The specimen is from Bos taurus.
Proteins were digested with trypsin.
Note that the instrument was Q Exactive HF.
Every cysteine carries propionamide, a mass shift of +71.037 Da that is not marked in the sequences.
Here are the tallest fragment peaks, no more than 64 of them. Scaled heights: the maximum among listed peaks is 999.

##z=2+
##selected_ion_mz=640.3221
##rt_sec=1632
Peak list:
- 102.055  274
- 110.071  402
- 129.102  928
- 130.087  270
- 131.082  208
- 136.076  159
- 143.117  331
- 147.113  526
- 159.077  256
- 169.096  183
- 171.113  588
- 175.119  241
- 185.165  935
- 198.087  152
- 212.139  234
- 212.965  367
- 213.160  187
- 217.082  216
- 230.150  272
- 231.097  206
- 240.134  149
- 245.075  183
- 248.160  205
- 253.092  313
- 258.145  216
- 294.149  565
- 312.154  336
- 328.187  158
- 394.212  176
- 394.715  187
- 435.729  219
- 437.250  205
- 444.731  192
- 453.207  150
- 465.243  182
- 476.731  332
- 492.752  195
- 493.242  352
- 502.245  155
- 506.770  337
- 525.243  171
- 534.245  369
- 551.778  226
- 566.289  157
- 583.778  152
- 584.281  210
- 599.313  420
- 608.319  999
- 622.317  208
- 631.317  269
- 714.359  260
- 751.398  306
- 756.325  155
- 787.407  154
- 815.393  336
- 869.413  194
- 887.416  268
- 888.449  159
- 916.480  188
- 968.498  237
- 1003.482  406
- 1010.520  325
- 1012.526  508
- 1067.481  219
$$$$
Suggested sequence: IVDHTSFSVM[+15.9949]K (confidence 99%)
Modifications: oxidation on M10
Calculated mass: 1278.6278 Da
Precursor error: +1.4 ppm
Bonds covered: 8 of 10
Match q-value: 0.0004
Identified fragments: y1 at 147.113; y2 at 294.149; y6 at 714.359; y7 at 815.393; y8^2+ at 476.731; y9 at 1067.481; y9^2+ at 534.245; y10^2+ at 583.778; b2 at 213.160; b3 at 328.187; b4 at 465.243; b5 at 566.289; b8 at 887.416; y1-H2O at 129.102; y1-NH3 at 130.087; y2-CH4SO at 230.150; y7-CH4SO at 751.398; y8-CH4SO^2+ at 444.731; y9-CH4SO at 1003.482; y9-CH4SO^2+ at 502.245; y9-H2O^2+ at 525.243; y10-CH4SO^2+ at 551.778; b8-H2O at 869.413; b9-H2O at 968.498; a2 at 185.165; a4 at 437.250; precursor-CH4SO^2+ at 608.319; precursor-H2O^2+ at 631.317; internal VDHT at 453.207; H immonium at 110.071; y10^2+ isotope at 584.281